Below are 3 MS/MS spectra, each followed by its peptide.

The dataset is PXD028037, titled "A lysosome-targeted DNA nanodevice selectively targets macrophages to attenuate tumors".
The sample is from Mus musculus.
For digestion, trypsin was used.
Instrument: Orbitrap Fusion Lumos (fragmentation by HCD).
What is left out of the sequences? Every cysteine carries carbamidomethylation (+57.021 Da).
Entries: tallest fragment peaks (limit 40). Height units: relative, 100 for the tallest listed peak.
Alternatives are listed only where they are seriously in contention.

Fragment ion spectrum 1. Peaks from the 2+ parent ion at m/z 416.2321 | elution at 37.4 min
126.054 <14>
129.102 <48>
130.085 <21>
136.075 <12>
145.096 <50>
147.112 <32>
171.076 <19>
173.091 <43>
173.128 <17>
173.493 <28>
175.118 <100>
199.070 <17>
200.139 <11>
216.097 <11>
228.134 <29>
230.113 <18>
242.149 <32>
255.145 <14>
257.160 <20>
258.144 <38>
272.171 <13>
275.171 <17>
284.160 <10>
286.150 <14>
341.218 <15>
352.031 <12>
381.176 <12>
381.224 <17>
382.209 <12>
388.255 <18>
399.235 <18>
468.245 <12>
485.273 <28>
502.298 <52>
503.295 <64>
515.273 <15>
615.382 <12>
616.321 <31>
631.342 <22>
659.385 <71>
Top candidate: ESINLQK, very likely
Modified residues: none
Precursor error: -0.2 ppm
Cleavages seen: 5 of 6
Stretches of unproven order: E1-S2
What each peak is: 129.102 y1-H2O, 130.085 y1-NH3, 147.112 y1, 199.070 b2-H2O, 257.160 y2-H2O, 258.144 y2-NH3, 275.171 y2, 341.218 internal INL, 388.255 y3, 485.273 y4-NH3, 502.298 y4, 615.382 y5

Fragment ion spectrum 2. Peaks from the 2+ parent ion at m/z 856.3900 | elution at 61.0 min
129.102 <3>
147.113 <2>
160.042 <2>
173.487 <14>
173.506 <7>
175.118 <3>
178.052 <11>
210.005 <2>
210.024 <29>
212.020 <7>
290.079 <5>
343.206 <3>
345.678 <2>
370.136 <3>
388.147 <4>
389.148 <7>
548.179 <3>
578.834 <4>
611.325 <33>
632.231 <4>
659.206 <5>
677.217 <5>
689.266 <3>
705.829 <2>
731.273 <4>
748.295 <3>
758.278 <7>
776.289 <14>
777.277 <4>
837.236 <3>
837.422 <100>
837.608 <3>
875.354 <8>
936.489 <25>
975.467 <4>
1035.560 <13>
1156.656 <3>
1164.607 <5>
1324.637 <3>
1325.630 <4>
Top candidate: SGGGECEVVPEPGNPAR, near certain
Modified residues: only the fixed ones
Precursor error: +1.3 ppm
Cleavages seen: 8 of 16
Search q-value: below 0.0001
Stretches of unproven order: S1-E5, P10-E11, P12-N14, P15-A16
What each peak is: 175.118 y1, 290.079 internal EC, 343.206 y3, 370.136 b5-H2O, 388.147 b5, 389.148 internal CEV, 548.179 b6, 611.325 y6, 659.206 b7-H2O, 677.217 b7, 748.295 a8, 758.278 b8-H2O, 776.289 b8, 837.422 y8, 875.354 b9, 936.489 y9, 1035.560 y10, 1164.607 y11, 1324.637 y12, 1325.630 y12 isotope

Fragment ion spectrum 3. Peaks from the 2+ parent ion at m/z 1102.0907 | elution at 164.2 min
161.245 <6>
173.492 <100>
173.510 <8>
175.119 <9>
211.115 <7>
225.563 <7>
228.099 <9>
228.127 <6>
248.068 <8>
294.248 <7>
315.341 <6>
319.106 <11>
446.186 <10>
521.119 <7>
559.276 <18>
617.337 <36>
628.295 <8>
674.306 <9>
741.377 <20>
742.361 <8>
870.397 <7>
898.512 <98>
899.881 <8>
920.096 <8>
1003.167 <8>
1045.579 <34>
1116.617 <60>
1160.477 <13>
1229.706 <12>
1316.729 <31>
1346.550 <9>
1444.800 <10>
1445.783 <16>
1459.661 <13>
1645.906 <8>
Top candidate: TTENLSLQSIAFPAIGTGNLR, near certain
Modified residues: none
Precursor error: +1.1 ppm
Cleavages seen: 10 of 20
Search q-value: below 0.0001
Stretches of unproven order: T1-N4, S6-L7, P13-I15, G16-L20
What each peak is: 175.119 y1, 446.186 b4, 559.276 b5, 617.337 y6, 628.295 b6-H2O, 741.377 b7-H2O, 742.361 b7-NH3, 898.512 y9, 1045.579 y10, 1116.617 y11, 1229.706 y12, 1316.729 y13, 1444.800 y14